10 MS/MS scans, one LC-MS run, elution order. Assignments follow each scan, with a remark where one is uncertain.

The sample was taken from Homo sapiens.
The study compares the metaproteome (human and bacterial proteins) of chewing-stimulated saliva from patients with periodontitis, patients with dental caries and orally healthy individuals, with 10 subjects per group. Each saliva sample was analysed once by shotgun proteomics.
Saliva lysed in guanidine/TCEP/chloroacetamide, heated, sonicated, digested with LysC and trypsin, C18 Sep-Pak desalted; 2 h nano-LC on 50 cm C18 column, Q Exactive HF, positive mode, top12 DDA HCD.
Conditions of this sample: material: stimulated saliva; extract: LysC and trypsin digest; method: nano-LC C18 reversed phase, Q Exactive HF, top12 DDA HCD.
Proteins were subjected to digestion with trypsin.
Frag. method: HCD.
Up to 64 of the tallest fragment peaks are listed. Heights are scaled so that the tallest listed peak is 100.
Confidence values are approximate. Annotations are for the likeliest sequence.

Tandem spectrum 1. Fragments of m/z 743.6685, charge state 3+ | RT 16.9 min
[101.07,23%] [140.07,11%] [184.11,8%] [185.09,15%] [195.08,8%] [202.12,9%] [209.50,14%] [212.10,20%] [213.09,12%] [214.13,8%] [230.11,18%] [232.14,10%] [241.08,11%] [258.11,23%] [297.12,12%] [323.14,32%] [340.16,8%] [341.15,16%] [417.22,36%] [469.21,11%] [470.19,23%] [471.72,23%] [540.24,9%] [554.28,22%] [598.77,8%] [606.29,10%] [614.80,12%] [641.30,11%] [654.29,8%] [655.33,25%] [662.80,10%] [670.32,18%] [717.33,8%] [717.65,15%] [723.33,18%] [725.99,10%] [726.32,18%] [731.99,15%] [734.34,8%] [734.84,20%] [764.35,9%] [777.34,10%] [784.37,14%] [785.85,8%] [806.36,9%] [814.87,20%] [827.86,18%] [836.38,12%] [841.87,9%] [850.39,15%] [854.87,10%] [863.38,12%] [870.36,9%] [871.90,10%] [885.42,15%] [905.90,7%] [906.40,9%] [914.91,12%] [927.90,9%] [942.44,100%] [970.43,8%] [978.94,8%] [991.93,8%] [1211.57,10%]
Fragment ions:
m/z 101.07: a1
m/z 202.12: a2
m/z 212.10: b2-18
m/z 213.09: b2-17
m/z 214.13: y2-18
m/z 230.11: b2
m/z 232.14: y2
m/z 258.11: internal-QE
m/z 340.16: b3-18
m/z 341.15: b3-17
m/z 417.22: y4
m/z 469.21: b4-18
m/z 470.19: b4-17
m/z 471.72: y9^2
m/z 540.24: b5-18
m/z 554.28: y5
m/z 655.33: y6
m/z 662.80: y12-17^2
m/z 777.34: y14-17^2
m/z 784.37: y7
m/z 785.85: y14^2
m/z 827.86: y15-17^2
m/z 836.38: y15^2
m/z 863.38: y16-17^2
m/z 870.36: b8-18
m/z 871.90: y16^2
m/z 885.42: y8
m/z 927.90: y17-17^2
m/z 942.44: y9
m/z 991.93: y18-17^2
Top hit: QTQEATNDQ[Deamidated]NRGTETHGQGR
Confidence: 55%
Other contenders: QTQEATNDQN[Deamidated]RGTETHGQGR, 30%; QTQEATNDQNR[Deamidated]GTETHGQGR, 10%; QTQEATN[Deamidated]DQNRGTETHGQGR, 5%
Localization is not certain.

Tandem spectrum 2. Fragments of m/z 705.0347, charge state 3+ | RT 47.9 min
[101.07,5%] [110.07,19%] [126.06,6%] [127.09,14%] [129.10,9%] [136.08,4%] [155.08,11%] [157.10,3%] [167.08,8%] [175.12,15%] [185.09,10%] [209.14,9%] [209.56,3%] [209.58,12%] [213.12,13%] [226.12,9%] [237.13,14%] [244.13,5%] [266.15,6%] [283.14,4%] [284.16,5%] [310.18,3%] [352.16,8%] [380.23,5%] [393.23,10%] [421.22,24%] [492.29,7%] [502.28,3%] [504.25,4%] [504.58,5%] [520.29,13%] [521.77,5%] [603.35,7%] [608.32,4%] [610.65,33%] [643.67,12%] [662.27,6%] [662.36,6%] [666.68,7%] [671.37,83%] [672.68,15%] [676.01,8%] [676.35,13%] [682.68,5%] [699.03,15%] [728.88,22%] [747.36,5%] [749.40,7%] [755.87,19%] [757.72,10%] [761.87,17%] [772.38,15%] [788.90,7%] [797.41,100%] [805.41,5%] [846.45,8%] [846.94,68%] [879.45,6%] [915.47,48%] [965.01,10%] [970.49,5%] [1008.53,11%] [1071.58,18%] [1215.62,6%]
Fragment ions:
m/z 110.07: immonium H
m/z 157.10: a2
m/z 167.08: b2-18
m/z 175.12: y1
m/z 185.09: b2
m/z 209.14: internal-VH-28
m/z 237.13: internal-VH
m/z 244.13: y4-17^2
m/z 266.15: b3-18
m/z 284.16: b3
m/z 352.16: internal-VHD
m/z 393.23: a4
m/z 421.22: b4
m/z 492.29: a5
m/z 502.28: b5-18
m/z 520.29: b5
m/z 521.77: b9^2
m/z 603.35: y5
m/z 610.65: y16^3
m/z 643.67: y17^3
m/z 662.36: y12-18^2
m/z 671.37: y12^2
m/z 672.68: y18^3
m/z 699.03: precursor-18^3
m/z 728.88: y13^2
m/z 772.38: b7
m/z 788.90: y14-17^2
m/z 797.41: y14^2
m/z 805.41: b15^2
m/z 846.94: y15^2
m/z 915.47: y16^2
m/z 965.01: y17^2
m/z 1008.53: y18^2
m/z 1071.58: y10
Top hit: PSVHVHDNRPASNVVVTER
Confidence: 99%

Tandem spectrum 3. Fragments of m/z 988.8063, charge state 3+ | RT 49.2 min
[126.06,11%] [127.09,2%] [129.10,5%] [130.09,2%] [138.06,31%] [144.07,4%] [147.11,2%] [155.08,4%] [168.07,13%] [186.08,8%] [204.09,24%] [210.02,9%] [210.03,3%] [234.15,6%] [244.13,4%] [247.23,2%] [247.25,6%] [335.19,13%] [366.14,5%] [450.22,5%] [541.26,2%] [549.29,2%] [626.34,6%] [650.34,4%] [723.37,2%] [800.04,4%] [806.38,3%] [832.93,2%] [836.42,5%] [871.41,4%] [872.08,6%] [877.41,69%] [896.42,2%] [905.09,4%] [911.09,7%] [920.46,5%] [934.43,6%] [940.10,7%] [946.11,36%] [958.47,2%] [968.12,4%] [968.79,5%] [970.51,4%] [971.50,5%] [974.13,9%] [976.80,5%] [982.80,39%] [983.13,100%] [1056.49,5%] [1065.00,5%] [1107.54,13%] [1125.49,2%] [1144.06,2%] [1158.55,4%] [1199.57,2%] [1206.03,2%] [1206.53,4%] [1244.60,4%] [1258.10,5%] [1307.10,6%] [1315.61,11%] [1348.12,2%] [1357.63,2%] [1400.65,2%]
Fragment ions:
m/z 127.09: b2-17^2
m/z 129.10: y1-18
m/z 130.09: y1-17
m/z 147.11: y1
m/z 234.15: y2
m/z 335.19: y3
m/z 450.22: y4
m/z 549.29: y5
m/z 626.34: b10^2
m/z 650.34: y6
m/z 836.42: y7
m/z 920.46: b15^2
m/z 982.80: precursor-18^3
m/z 983.13: precursor-17^3
m/z 1056.49: b17-17^2
m/z 1065.00: b17^2
m/z 1125.49: y9
m/z 1199.57: b19-18^2
m/z 1206.03: y20^2
m/z 1206.53: y20^2 isotope
m/z 1258.10: b20^2
m/z 1307.10: b21-17^2
m/z 1315.61: b21^2
m/z 1348.12: y22^2
m/z 1357.63: b22-17^2
m/z 1400.65: b23-18^2
Top hit: LRQRPYGSHRETQTEC[Carbamidomethyl]EWTVDTSK
Confidence: 90%

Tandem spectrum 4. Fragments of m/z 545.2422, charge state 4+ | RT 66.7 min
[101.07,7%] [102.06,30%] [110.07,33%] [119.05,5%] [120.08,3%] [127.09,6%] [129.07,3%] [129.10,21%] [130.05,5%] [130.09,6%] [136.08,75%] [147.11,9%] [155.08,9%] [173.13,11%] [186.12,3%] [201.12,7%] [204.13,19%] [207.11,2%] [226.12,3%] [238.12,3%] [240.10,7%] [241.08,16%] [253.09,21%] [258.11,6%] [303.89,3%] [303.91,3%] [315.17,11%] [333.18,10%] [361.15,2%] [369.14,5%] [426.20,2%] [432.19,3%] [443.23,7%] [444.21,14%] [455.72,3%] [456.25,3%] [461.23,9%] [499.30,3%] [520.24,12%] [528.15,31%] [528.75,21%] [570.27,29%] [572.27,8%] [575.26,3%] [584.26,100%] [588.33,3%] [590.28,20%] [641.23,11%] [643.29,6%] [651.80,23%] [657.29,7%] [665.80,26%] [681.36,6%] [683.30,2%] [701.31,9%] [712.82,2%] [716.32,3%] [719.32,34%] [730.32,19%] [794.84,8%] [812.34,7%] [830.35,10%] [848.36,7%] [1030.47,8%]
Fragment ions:
m/z 101.07: immonium Q
m/z 102.06: immonium E
m/z 110.07: immonium H
m/z 129.10: y1-18
m/z 130.09: y1-17
m/z 136.08: immonium Y
m/z 147.11: y1
m/z 186.12: y2-18
m/z 204.13: y2
m/z 240.10: internal-EQ-18
m/z 253.09: b2
m/z 258.11: internal-EQ
m/z 315.17: y3-18
m/z 333.18: y3
m/z 443.23: y4-18
m/z 455.72: b7^2
m/z 461.23: y4
m/z 520.24: b8^2
m/z 528.15: b4
m/z 572.27: y5-18
m/z 575.26: b9-18^2
m/z 584.26: b9^2
m/z 590.28: y5
m/z 641.23: b5
m/z 657.29: b10-17^2
m/z 665.80: b10^2
m/z 701.31: y6-18
m/z 712.82: y11^2
m/z 719.32: y6
m/z 730.32: b11^2
m/z 794.84: b12^2
m/z 830.35: y7-18
m/z 848.36: y7
Top hit: HDC[Carbamidomethyl]DLLREQYEEEQEGK
Confidence: 99%

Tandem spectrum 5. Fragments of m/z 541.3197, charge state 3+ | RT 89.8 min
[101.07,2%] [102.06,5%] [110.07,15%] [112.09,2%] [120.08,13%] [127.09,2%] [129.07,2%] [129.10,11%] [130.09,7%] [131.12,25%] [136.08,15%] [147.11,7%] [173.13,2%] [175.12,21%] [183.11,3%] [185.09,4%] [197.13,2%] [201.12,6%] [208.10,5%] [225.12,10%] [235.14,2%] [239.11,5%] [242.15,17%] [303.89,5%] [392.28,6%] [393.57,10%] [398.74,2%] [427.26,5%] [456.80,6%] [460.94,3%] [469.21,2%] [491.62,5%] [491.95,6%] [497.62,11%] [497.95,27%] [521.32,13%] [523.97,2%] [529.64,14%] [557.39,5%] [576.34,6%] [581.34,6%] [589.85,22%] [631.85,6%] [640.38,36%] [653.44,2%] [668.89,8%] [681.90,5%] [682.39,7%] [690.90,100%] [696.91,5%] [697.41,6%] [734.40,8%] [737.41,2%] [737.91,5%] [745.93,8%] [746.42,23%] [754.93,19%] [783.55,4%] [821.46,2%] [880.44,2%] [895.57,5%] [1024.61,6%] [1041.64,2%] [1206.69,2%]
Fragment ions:
m/z 101.07: immonium Q
m/z 102.06: immonium E
m/z 110.07: immonium H
m/z 112.09: immonium R-17
m/z 175.12: y1
m/z 225.12: b2-17
m/z 239.11: internal-TH
m/z 242.15: b2
m/z 392.28: y6^2
m/z 427.26: y10^3
m/z 456.80: y7^2
m/z 460.94: y11^3
m/z 521.32: y8^2
m/z 557.39: y4
m/z 581.34: y9-17^2
m/z 589.85: y9^2
m/z 640.38: y10^2
m/z 653.44: y5-17
m/z 681.90: y11-18^2
m/z 682.39: y11-17^2
m/z 690.90: y11^2
m/z 745.93: y12-18^2
m/z 746.42: y12-17^2
m/z 754.93: y12^2
m/z 783.55: y6
m/z 895.57: y7-17
m/z 1024.61: y8-17
m/z 1041.64: y8
Top hit: LQTTHEELLLLRR
Confidence: 99%

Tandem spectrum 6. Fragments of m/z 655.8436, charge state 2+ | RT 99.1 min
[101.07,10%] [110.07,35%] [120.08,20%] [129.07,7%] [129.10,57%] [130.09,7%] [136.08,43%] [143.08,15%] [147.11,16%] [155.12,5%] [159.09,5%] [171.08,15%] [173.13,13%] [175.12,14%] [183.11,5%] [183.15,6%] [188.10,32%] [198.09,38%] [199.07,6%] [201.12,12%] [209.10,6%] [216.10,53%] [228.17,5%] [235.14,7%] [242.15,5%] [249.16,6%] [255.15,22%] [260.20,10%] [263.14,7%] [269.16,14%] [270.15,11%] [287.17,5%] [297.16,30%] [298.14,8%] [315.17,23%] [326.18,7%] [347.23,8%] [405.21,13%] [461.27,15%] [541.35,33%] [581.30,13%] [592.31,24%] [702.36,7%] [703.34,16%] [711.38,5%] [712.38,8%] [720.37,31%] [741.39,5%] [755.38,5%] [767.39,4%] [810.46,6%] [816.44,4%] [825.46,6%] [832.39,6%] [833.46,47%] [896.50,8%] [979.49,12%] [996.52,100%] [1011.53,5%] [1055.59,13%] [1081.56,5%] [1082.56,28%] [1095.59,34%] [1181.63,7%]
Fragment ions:
m/z 101.07: immonium Q
m/z 129.10: y1-18
m/z 130.09: y1-17
m/z 136.08: immonium Y
m/z 147.11: y1
m/z 260.20: y2
m/z 287.17: a3
m/z 297.16: b3-18
m/z 298.14: b3-17
m/z 315.17: b3
m/z 347.23: y3
m/z 405.21: internal-YLQ
m/z 461.27: y4
m/z 592.31: y5
m/z 703.34: y6-17
m/z 720.37: y6
m/z 816.44: y7-17
m/z 833.46: y7
m/z 979.49: y8-17
m/z 996.52: y8
Top hit: NSLYLQMNSLK
Confidence: 90%

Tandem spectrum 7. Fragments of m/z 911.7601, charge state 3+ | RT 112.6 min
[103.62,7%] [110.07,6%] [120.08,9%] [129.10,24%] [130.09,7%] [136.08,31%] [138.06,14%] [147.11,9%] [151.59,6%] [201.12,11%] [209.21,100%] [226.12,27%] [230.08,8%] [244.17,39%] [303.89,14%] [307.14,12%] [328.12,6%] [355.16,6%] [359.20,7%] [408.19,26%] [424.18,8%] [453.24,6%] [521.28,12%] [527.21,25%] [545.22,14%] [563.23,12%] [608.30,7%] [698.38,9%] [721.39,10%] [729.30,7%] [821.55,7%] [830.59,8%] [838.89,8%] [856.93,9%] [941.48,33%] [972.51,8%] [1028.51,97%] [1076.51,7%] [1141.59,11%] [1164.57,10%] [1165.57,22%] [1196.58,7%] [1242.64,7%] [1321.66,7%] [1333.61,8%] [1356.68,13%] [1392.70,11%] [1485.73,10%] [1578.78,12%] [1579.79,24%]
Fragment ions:
m/z 129.10: y1-18
m/z 130.09: y1-17
m/z 136.08: immonium Y
m/z 147.11: y1
m/z 201.12: internal-IS
m/z 226.12: internal-PQ
m/z 307.14: y2
m/z 355.16: internal-PQE
m/z 408.19: y3
m/z 521.28: y4
m/z 545.22: b6-18
m/z 563.23: b6
m/z 721.39: y6
m/z 729.30: b8-18
m/z 941.48: y8
m/z 1028.51: y9
m/z 1076.51: y20-18^2
m/z 1141.59: y10
m/z 1242.64: y11
m/z 1356.68: y12
m/z 1485.73: y13
Top hit: TSESGTPSSSTPQENTISGYSLLTC[Carbamidomethyl]K picked at isotope +1
Confidence: 90%

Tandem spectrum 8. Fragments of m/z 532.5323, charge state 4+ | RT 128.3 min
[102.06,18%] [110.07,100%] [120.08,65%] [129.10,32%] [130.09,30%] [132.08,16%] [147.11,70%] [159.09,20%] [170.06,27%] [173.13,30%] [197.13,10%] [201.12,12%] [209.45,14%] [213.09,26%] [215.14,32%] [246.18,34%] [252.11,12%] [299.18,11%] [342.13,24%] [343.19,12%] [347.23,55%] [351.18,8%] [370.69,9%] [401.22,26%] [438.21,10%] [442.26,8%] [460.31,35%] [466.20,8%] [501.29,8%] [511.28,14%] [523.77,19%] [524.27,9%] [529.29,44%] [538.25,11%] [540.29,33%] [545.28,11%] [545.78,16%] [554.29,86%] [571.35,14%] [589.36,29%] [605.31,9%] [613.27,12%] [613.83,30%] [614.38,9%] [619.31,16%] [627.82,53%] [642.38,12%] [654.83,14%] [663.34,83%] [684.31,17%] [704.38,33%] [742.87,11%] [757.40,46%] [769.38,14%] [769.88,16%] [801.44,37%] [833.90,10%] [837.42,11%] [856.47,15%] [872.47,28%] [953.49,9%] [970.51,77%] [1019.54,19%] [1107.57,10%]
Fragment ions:
m/z 102.06: immonium E
m/z 110.07: immonium H
m/z 120.08: immonium F
m/z 129.10: y1-18
m/z 130.09: y1-17
m/z 147.11: y1
m/z 159.09: immonium W
m/z 173.13: internal-SL-28
m/z 197.13: internal-LT-18
m/z 201.12: internal-SL
m/z 213.09: internal-PD
m/z 215.14: internal-LT
m/z 246.18: y2
m/z 252.11: internal-NH
m/z 342.13: internal-PDE
m/z 343.19: b2
m/z 347.23: y3
m/z 351.18: internal-VNH
m/z 370.69: b6-17^2
m/z 401.22: y7^2
m/z 442.26: b3
m/z 460.31: y4
m/z 466.20: internal-DVNH
m/z 501.29: a4
m/z 511.28: b4-18
m/z 529.29: b4
m/z 545.28: b9-18^2
m/z 545.78: b9-17^2
m/z 554.29: b9^2
m/z 571.35: y5-18
m/z 589.36: y5
m/z 614.38: a5
m/z 619.31: b10-17^2
m/z 627.82: b10^2
m/z 642.38: b5
m/z 654.83: b11-17^2
m/z 663.34: b11^2
m/z 704.38: y6
m/z 742.87: y13^2
m/z 757.40: b6
m/z 769.38: b13^2
m/z 769.88: b13^2 isotope
m/z 801.44: y7
m/z 833.90: b14^2
m/z 856.47: b7
m/z 872.47: y8
m/z 953.49: b8-17
m/z 970.51: b8
m/z 1019.54: y9
m/z 1107.57: b9
Top hit: WRVSLDVNHFAPDELTVK picked at isotope +1
Confidence: 90%

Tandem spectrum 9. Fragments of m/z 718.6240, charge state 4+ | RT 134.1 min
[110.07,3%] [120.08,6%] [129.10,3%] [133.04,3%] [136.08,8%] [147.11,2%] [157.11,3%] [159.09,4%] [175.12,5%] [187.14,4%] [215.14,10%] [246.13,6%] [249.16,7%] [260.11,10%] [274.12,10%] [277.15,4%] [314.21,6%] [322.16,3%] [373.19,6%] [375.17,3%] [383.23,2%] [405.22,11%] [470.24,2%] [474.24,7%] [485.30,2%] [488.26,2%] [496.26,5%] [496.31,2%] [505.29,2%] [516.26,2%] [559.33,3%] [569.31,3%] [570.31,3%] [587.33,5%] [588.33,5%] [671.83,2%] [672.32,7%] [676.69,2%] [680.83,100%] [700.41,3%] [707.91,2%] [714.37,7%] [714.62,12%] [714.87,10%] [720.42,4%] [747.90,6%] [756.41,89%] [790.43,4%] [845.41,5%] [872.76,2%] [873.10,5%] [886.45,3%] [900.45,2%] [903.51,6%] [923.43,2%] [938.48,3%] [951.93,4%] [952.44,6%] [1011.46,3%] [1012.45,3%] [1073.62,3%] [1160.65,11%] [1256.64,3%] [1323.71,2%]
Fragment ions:
m/z 110.07: immonium H
m/z 120.08: b2-17^2
m/z 136.08: immonium Y
m/z 157.11: y1-18
m/z 159.09: immonium W
m/z 175.12: y1
m/z 314.21: internal-SLL
m/z 485.30: b8^2
m/z 496.26: y4
m/z 516.26: internal-DPFR
m/z 569.31: b5-18
m/z 587.33: b5
m/z 671.83: y10-18^2
m/z 672.32: y10-17^2
m/z 680.83: y10^2
m/z 700.41: b6
m/z 714.37: precursor-17^4
m/z 714.62: precursor-17^4 isotope
m/z 714.87: precursor-17^4 2nd isotope
m/z 747.90: b13-17^2
m/z 756.41: b13^2
m/z 845.41: y6
m/z 872.76: y21^3
m/z 873.10: y21^3 isotope
m/z 923.43: y14^2
m/z 951.93: y15^2
m/z 952.44: y15^2 isotope
Top hit: RVPFSLLRGPSWDPFRDWYPHSR
Confidence: 90%

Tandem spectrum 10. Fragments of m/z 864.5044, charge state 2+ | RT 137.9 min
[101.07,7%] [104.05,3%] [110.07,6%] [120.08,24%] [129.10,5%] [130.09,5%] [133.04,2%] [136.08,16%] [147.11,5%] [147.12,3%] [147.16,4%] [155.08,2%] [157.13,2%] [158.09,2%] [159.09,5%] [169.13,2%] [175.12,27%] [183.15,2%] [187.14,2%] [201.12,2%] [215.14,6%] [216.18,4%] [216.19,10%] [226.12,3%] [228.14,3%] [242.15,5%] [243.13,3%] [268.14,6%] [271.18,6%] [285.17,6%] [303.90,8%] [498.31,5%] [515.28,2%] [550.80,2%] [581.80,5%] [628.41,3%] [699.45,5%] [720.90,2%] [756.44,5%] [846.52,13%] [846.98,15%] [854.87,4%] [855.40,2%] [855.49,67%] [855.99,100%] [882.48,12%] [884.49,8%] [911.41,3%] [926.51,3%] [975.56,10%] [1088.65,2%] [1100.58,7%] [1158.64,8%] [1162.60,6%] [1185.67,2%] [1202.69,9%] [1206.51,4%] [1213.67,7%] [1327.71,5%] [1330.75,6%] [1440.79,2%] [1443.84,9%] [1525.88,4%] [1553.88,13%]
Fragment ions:
m/z 101.07: a1
m/z 120.08: immonium F
m/z 158.09: y1-17
m/z 175.12: y1
m/z 215.14: internal-LE-28
m/z 228.14: internal-NL
m/z 242.15: internal-LQ
m/z 243.13: internal-LE
m/z 268.14: b2-17
m/z 271.18: y2-17
m/z 285.17: b2
m/z 498.31: y4-17
m/z 515.28: b8^2
m/z 550.80: b9^2
m/z 628.41: y5
m/z 699.45: y6
m/z 720.90: b12^2
m/z 846.52: y7
m/z 855.49: precursor-18^2
m/z 855.99: precursor-17^2
m/z 882.48: b7
m/z 975.56: y8
m/z 1088.65: y9
m/z 1100.58: b9
m/z 1185.67: y10-17
m/z 1202.69: y10
m/z 1213.67: b10
m/z 1327.71: b11
m/z 1330.75: y11
m/z 1440.79: b12
m/z 1443.84: y12
m/z 1525.88: a13
m/z 1553.88: b13
Top hit: QRLQNLEFALNLLR
Confidence: 99%